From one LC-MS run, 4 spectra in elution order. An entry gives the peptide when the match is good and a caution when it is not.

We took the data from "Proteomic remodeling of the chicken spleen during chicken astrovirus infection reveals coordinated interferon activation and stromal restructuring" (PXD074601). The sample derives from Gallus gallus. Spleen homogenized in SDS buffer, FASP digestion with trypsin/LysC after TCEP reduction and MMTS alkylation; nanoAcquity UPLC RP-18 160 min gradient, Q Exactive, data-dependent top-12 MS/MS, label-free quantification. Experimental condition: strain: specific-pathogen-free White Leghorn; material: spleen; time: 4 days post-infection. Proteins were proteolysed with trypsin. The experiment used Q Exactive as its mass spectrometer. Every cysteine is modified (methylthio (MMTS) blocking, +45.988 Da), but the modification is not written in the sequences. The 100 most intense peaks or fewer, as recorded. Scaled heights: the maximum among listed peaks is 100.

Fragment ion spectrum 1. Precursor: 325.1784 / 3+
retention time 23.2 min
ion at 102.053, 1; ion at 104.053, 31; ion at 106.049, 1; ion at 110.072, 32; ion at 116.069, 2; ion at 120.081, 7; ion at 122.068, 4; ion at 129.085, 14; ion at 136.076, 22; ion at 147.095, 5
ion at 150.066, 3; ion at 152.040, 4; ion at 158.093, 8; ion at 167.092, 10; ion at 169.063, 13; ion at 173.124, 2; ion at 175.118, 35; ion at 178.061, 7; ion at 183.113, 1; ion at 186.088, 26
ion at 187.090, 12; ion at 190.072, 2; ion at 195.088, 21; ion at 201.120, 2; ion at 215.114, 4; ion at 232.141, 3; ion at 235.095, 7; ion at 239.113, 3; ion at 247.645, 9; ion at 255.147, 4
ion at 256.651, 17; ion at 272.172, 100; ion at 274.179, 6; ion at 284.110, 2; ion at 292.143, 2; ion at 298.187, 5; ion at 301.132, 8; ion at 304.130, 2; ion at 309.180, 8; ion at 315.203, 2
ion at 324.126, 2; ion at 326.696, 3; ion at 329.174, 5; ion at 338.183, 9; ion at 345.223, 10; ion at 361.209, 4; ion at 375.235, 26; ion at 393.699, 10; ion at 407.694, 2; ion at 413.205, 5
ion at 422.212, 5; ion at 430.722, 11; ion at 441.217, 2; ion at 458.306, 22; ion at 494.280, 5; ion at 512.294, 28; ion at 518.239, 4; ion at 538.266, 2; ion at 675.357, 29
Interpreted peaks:
- 175.118: y1 +R
- 375.235: y3 +TV
- 512.294: y4 +H
- 256.651: y4^2
- 675.357: y5 +Y
- 338.183: y5^2
- 430.722: y7^2 +GQ
- 158.093: y1-NH3
- 129.085: y2-NH3^2
- 494.280: y4-H2O
- 247.645: y4-H2O^2
- 329.174: y5-H2O^2
- 393.699: y6-NH3^2
- 422.212: y7-NH3^2
- 186.088: int. GQ
- 239.113: int. HT
- 110.072: imm(H)
- 136.076: imm(Y)
Peptide call: LGQYHTVR 90%
PTMs: none | Formula: C43H68N14O12 | Error: -0.8 ppm | Share of listed intensity explained: 47% | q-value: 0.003 | Neutral mass: 972.513 Da

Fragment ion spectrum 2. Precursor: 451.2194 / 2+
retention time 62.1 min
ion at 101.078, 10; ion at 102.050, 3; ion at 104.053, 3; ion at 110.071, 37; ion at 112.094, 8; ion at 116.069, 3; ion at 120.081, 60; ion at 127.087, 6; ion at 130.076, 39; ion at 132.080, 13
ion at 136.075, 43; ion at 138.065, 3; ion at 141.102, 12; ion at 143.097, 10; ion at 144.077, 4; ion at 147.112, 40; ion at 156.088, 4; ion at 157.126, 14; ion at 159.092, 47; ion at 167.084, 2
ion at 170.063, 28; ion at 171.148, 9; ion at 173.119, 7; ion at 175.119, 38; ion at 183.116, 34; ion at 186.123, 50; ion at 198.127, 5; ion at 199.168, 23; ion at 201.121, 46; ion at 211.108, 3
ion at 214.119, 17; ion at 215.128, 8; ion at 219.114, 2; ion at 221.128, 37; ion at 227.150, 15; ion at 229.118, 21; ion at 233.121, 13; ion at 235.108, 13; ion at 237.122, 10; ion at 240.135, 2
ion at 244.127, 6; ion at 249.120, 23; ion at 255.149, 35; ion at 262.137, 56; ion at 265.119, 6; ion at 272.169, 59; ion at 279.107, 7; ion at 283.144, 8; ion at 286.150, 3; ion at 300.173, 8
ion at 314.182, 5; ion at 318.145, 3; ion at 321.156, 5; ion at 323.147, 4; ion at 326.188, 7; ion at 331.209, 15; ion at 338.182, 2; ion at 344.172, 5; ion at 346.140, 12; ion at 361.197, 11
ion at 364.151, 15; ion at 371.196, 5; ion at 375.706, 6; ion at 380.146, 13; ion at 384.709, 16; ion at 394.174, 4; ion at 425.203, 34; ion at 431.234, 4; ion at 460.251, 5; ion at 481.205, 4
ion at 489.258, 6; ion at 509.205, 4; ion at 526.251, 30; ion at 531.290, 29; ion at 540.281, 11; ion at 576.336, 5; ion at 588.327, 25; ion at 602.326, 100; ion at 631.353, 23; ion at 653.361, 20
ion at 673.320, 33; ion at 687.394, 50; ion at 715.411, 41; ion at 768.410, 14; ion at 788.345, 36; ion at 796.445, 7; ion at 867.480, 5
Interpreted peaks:
- 147.112: y1 +K
- 262.137: y2 +D
- 425.203: y3 +Y
- 526.251: y4 +T
- 673.320: y5 +F
- 788.345: y6 +D
- 229.118: b2 +LD
- 244.127: y2-H2O
- 211.108: b2-H2O
- 201.121: a2
- 346.140: int. DFT-H2O
- 364.151: int. DFT
- 380.146: int. TYD
- 120.081: imm(F)
- 136.075: imm(Y)
Peptide call: LDFTYDK 95%
PTMs: none | Formula: C42H60N8O14 | Error: +1.5 ppm | Share of listed intensity explained: 29% | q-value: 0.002 | Neutral mass: 900.424 Da

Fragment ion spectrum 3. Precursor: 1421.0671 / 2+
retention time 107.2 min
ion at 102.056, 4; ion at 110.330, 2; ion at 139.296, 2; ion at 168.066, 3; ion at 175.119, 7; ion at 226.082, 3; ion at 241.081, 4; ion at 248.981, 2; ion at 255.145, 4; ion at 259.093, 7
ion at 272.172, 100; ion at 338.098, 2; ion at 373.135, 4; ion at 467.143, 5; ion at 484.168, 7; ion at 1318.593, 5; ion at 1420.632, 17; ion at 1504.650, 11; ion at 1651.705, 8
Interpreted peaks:
- 175.119: y1 +R
- 272.172: y2 +P
- 1318.593: y11
- 1504.650: y13 +GE
- 1651.705: y14 +F
- 373.135: b3 +ENE
- 255.145: y2-NH3
- 226.082: b2-H2O
- 484.168: b4-H2O
- 102.056: a1
- 241.081: int. EE-H2O
- 259.093: int. EE
Peptide call: ENEEEEDEADFGEEDLFNQQGDPR 90%
PTMs: none | Formula: C116H165N31O53 | Error: +1.0 ppm | Share of listed intensity explained: 83% | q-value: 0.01 | Neutral mass: 2840.120 Da

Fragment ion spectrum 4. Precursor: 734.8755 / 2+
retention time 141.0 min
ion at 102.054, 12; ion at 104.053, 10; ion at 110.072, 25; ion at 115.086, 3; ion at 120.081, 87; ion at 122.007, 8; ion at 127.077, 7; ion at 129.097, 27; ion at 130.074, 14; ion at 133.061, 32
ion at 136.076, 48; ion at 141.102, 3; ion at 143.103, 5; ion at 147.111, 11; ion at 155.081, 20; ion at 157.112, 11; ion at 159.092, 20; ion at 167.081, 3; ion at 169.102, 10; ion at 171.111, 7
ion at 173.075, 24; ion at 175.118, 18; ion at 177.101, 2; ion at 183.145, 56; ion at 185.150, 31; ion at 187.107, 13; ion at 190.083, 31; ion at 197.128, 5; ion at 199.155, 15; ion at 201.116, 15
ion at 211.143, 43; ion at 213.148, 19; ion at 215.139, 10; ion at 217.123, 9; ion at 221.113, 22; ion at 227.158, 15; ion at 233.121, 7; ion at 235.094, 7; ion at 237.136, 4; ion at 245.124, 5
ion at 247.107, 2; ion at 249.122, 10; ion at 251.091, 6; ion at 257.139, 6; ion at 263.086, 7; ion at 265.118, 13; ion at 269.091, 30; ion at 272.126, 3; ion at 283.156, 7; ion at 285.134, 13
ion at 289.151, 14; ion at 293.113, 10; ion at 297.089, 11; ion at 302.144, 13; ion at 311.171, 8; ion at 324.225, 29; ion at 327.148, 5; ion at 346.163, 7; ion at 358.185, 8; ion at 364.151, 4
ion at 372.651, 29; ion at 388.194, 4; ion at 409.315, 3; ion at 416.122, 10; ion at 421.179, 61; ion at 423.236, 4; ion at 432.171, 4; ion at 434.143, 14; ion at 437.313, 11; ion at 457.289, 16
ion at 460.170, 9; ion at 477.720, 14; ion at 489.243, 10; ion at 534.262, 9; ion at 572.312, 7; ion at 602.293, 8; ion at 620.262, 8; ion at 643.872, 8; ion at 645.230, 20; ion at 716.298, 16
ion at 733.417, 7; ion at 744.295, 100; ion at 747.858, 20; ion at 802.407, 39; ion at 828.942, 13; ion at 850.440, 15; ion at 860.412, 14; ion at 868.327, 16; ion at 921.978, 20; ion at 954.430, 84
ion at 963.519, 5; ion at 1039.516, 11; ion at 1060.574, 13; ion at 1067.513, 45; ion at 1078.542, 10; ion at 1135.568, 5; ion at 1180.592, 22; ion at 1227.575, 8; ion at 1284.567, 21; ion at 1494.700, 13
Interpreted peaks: nothing assigned
Peptide call: no peptide assigned
Neutral mass: 1467.736 Da